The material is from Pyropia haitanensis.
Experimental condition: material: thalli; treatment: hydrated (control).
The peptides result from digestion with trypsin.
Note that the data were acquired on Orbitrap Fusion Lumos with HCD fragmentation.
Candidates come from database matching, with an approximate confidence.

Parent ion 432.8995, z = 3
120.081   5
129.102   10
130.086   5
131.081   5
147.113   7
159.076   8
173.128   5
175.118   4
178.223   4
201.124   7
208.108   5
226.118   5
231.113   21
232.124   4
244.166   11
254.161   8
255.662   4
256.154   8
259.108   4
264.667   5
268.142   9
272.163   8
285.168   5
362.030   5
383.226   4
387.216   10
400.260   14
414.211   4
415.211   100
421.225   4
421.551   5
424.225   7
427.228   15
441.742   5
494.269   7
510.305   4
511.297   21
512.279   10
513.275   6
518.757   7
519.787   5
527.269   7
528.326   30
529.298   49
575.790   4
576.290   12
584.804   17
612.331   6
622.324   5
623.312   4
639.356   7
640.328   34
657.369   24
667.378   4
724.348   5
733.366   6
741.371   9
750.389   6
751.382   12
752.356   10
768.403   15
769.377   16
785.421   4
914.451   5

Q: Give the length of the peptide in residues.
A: A total of 10 residues.

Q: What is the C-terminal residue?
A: Lysine [K].

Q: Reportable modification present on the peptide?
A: Yes, cyclisation to pyroglutamate on the N-terminus.

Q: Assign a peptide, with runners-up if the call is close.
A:
1. [Gln->pyro-Glu]-QFRPQEQRPK, very high, 99%

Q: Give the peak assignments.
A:
- 415.21: b3
- 640.33: b5
- 528.33: y4
- 657.37: y5
- 231.11: a2
- 511.30: y4-17
- 768.40: y6-17
- 427.23: precursor-17(3+)
- 400.26: y3
- 244.17: y2
- 129.10: y1-18
- 387.22: a3
- 256.15: y4-17(2+)
- 254.16: int. RP
- 527.27: b8(2+)
- 639.36: y5-18
- 147.11: y1
- 518.76: b8-17(2+)
- 130.09: y1-17
- 441.74: y7(2+)
- 519.79: y8(2+)
- 226.12: int. PQ
- 120.08: F immonium
- 264.67: y4(2+)
- 285.17: int. QR
- 208.11: b3(2+)
- 785.42: y6
- 414.21: int. EQR
- 575.79: b9(2+)
- 259.11: b2

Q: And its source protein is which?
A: Phycobilisome rod-core linker polypeptide cpcG (cpcG, Q1XDC2, Pyropia yezoensis), residues 205 to 214; the same sequence is also encoded elsewhere (other genes: 1).

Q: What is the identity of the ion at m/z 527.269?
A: The peak at m/z 527.269 belongs to b8(2+), i.e. the first 8 residues (QFRPQEQR), charge 2+.